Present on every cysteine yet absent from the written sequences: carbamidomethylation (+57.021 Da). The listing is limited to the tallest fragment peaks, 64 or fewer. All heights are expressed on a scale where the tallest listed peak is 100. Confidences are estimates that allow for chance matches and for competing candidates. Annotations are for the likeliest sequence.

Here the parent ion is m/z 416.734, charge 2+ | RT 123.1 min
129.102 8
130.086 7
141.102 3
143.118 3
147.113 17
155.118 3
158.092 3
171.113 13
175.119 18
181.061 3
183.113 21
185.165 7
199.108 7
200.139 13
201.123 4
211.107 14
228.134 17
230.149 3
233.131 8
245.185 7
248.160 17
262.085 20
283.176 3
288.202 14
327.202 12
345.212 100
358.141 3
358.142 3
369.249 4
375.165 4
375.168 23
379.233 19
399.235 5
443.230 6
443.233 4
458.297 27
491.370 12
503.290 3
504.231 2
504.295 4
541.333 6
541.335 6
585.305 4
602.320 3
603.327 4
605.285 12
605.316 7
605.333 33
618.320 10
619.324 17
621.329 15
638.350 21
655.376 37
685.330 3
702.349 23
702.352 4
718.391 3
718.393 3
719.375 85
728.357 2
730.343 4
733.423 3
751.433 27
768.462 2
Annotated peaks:
345.212: y3+
719.375: y6+
655.376: y6-CH4SO+
605.333: y5+
458.297: y4+
702.349: y6-NH3+
375.168: b3+
262.085: NM[+15.9949] internal
248.160: y2+
228.134: b2+
147.113: y1+
211.107: b2-NH3+
200.139: a2+
171.113: PT-CO internal
327.202: y3-H2O+
129.102: y1-H2O+
130.086: y1-NH3+
199.108: PT internal
541.333: y5-CH4SO+
585.305: b5+
358.142: b3-NH3+
230.149: y2-H2O+
Best match: LNM[+15.9949]IPTK (99%)
Elemental formula: C36H65N9O11S
Monoisotopic mass: 831.4524 Da
Bonds covered: 6 of 6
Observed mass: 831.453 Da
Residues whose order the peaks leave open: none

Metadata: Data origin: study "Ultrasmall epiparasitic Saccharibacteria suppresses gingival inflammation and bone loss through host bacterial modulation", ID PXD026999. The origin of the sample is Schaalia odontolytica. Conditions of this sample: material: cell wall; medium: brain heart infusion (BHI) broth; time: 24 h growth; extract: mutanolysin-released cell wall proteins. Protease for the digest: trypsin. The mass spectrometer used for acquisition was Orbitrap Fusion.